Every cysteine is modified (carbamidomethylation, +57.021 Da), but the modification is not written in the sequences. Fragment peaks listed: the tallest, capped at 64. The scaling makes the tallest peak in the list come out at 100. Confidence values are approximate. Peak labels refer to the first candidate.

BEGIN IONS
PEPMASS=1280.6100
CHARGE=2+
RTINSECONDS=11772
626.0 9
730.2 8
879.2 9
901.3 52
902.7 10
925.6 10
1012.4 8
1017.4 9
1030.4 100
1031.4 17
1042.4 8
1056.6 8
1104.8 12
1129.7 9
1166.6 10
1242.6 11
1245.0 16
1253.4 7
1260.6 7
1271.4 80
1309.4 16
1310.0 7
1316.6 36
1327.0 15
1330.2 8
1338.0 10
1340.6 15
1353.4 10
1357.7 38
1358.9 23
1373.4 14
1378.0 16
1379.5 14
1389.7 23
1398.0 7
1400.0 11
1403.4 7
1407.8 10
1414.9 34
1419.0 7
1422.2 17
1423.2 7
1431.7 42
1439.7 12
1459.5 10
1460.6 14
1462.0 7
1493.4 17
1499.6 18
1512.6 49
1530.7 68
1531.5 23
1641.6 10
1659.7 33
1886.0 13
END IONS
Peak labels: 901.3 = y8, 1030.4 = y9, 1129.7 = y10, 1242.6 = y11, 1357.7 = y12, 902.7 = y16 2+, 1017.4 = b9, 1431.7 = b13, 1530.7 = b14, 1659.7 = b15, 1886.0 = b17, 1012.4 = y9-H2O, 1340.6 = y12-NH3, 1439.7 = y13-NH3, 1512.6 = b14-H2O, 1641.6 = b15-H2O, 1271.4 = parent-H2O 2+, 1031.4 = y9 M+1
Best hit: NDAETLIMESVDLVEPEGEGAWR
Reliability: 90%
PTMs: none | Formula: C109H170N28O41S | Theoretical neutral mass: 2559.1799 Da | Precursor error: +10.0 ppm | Source protein: RNA-binding protein (dsmv_3297, S7UQ60) | Residues: 11-33 | Protein's organism: Desulfococcus multivorans | Precursor neutral mass: 2559.205 Da

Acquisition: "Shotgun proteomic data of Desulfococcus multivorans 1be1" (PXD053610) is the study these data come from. The sample analysed here came from Desulfococcus multivorans DSM 2059. Proteins were cut into peptides with trypsin. Measurements were performed with Bruker Daltonics amaZon series as the instrument. Fragment masses are of low resolution, good to about 0.5 m/z.